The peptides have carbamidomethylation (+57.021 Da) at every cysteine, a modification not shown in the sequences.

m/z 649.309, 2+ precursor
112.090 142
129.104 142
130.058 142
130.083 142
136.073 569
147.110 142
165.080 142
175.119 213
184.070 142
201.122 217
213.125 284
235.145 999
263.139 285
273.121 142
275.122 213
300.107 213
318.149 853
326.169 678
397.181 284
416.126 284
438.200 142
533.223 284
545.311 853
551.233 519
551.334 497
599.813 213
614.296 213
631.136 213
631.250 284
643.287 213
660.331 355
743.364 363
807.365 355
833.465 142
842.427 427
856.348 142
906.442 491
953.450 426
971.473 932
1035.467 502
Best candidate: YVEVM(+15.99)DLQER
Confidence: 99%
Elemental formula: C55H88N14O20S
Calculated monoisotopic mass: 1296.6020 Da
Cleavages seen: 6 of 9
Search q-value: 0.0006
Fragment assignments: [(175.119, "y1"), (545.311, "y4"), (660.331, "y5"), (807.365, "y6"), (906.442, "y7"), (1035.467, "y8"), (263.139, "b2"), (743.364, "y6-CH4SO"), (971.473, "y8-CH4SO"), (235.145, "a2"), (136.073, "imm Y")]

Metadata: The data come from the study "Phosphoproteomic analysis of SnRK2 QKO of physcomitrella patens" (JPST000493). Sample conditions: organism: Physcomitrella patens. Digest: trypsin. These spectra were measured on TripleTOF 5600.